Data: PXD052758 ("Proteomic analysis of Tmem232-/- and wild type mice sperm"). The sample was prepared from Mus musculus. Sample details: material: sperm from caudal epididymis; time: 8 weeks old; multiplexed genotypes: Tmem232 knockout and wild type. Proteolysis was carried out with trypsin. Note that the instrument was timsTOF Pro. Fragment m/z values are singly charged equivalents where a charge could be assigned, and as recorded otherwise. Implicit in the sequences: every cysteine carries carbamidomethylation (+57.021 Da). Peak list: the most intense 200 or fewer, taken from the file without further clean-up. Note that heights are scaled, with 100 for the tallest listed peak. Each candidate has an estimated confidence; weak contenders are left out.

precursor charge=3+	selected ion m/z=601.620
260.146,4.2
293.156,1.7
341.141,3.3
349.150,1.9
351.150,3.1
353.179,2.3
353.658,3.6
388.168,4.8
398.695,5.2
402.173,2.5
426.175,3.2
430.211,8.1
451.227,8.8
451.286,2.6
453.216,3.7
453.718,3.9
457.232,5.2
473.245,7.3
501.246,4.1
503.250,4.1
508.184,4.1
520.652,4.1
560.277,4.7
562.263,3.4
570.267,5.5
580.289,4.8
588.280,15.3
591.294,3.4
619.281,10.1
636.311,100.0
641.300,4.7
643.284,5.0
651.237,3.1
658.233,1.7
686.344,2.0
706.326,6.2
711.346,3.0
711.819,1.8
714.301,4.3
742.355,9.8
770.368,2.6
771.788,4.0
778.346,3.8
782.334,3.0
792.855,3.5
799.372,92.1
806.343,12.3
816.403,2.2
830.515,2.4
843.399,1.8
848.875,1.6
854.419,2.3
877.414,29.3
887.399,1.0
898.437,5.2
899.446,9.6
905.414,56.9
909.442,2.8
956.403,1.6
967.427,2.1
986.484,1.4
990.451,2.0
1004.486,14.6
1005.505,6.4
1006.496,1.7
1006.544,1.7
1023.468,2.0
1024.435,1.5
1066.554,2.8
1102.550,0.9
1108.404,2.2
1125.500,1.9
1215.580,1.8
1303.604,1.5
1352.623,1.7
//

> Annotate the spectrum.
451.23 is y3, 636.31 is y5, 799.37 is y6, 898.44 is y7, 1215.58 is y10, 501.25 is b4, 588.28 is b5, 742.36 is b7, 905.41 is b8, 453.22 is b8++, 1004.49 is b9, 1352.62 is b12, 562.26 is y4-NH3, 619.28 is y5-NH3, 782.33 is y6-NH3, 711.35 is y12-H2O++, 711.82 is y12-NH3++, 792.86 is y13-H2O++, 843.40 is y14-H2O++, 570.27 is b5-H2O, 887.40 is b8-H2O, 986.48 is b9-H2O, 349.15 is internal YGQ, 453.72 is b8++ isotope

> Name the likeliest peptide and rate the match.
1. VTYHSPGYVYGQFER (prob. 99%)

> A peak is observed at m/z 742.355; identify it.
Peak at m/z 742.355, assigned b7: the first 7 residues (VTYHSPG), charge 1+.

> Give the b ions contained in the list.
b4, b5, b7, b8, b9 and b12.